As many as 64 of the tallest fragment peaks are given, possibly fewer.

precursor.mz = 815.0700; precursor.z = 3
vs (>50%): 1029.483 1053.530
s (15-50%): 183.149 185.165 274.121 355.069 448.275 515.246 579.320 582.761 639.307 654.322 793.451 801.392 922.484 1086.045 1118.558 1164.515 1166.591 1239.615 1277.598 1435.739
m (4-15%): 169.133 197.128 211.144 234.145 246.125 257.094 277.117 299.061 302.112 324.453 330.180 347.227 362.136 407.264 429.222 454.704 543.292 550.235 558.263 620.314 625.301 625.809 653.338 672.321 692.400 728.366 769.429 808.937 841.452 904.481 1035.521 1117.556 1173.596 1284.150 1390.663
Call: LC[+57.0215]FEGQKWDLLMETIMTLSK
ID confidence: 0.99
Chemical formula: C109H175N25O32S3 | Error: -4.7 ppm | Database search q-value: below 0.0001 | Source protein: PCI domain-containing protein (rpn-5, Q19324) | Position in protein: 95-114
Interpreted peaks:
m/z 1053.530: y9
m/z 274.121: b2
m/z 922.484: y8
m/z 793.451: y7
m/z 1277.598: b10
m/z 448.275: y4
m/z 1164.515: b9
m/z 579.320: y5
m/z 639.307: b10++
m/z 582.761: b9++
m/z 904.481: y8-H2O
m/z 550.235: b4
m/z 692.400: y6
m/z 234.145: y2
m/z 543.292: int KWDL
m/z 1035.521: y9-H2O
m/z 1390.663: b11
m/z 558.263: int QKWD
m/z 246.125: a2
m/z 347.227: y3
m/z 362.136: int MET

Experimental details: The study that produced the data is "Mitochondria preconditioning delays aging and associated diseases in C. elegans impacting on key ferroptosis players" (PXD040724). The sample under study is from Caenorhabditis elegans. About 4000 worms per sample lysed with a TissueLyser II, in-solution tryptic digestion, micro-SPE clean-up, LC-MS/MS on a Q Exactive. Sample details: material: whole worms; extract: tryptic digest of worm lysate. Proteolytic enzyme: trypsin. Mass spectrometer used: Q Exactive.